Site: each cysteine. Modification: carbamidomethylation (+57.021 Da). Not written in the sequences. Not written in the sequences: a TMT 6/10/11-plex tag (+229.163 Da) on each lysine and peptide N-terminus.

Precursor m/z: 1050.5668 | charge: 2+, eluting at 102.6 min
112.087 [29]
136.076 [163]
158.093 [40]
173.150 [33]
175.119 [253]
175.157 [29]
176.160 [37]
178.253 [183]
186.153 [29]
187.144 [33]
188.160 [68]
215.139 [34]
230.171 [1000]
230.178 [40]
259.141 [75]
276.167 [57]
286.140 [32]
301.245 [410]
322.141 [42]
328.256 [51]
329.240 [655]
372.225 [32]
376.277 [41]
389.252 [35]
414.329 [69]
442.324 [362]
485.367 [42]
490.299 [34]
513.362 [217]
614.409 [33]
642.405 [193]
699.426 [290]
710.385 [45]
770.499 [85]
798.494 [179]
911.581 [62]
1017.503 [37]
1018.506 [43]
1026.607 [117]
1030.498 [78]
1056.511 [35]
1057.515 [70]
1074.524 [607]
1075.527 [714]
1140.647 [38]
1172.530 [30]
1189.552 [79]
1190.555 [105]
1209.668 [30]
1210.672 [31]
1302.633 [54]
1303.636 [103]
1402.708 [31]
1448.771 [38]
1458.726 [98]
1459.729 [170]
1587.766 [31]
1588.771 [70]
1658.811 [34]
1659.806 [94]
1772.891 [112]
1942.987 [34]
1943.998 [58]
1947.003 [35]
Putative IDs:
1) VLAEGVLDGGSYGYTLTR: secure
Molecular formula: C91[13C]4H151N22[15N]O30
Monoisotopic mass: 2099.1102 Da
Precursor error: +4.2 ppm
Explained intensity: 85%
Cleavages seen: 15 of 17
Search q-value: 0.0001
Taxon: Desulfitobacterium hafniense
Observed mass: 2099.119 Da
Annotation: tag ion = 230.171 | y_10 M+1 = 1075.527 | b_1 = 329.240 | y_10 = 1074.524 | a_1 = 301.245 | b_2 = 442.324 | b_5 = 699.426 | y_1 = 175.119 | b_3 = 513.362 | b_4 = 642.405 | b_6 = 798.494 | y_14 M+1 = 1459.729 | immonium Y = 136.076 | b_8 = 1026.607 | y_11 M+1 = 1190.555 | y_14 = 1458.726 | a_6 = 770.499 | y_11 = 1189.552 | y_2-NH3 = 259.141 | a_2 = 414.329 | b_7 = 911.581 | y_2 = 276.167 | y_12 = 1302.633 | y_6 = 710.385 | y_9 M+1 = 1018.506 | a_3 = 485.367 | int GYT = 322.141 | y_1-NH3 = 158.093 | b_10 = 1140.647 | y_9 = 1017.503 | y_10-H2O = 1056.511 | y_3 = 389.252 | int TL = 215.139 | y_4 = 490.299 | y_16 = 1658.811 | int TL-CO = 187.144 | a_4 = 614.409 | int EGV = 286.140 | y_3-NH3 = 372.225 | y_15 = 1587.766 | b_11-H2O M+1 = 1210.672 | b_11-H2O = 1209.668 | y_11-NH3 = 1172.530 | immonium R-NH3 = 112.087

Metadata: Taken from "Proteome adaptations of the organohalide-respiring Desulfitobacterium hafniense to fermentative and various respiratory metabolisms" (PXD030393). The sample was taken from Desulfitobacterium hafniense DCB-2. Recorded for this sample: strain: DCB-2; material: cells; extract: OFF-Gel peptide fraction; fraction: 01. Digestion: trypsin. Instrument: Orbitrap Fusion Lumos; fragmentation: HCD.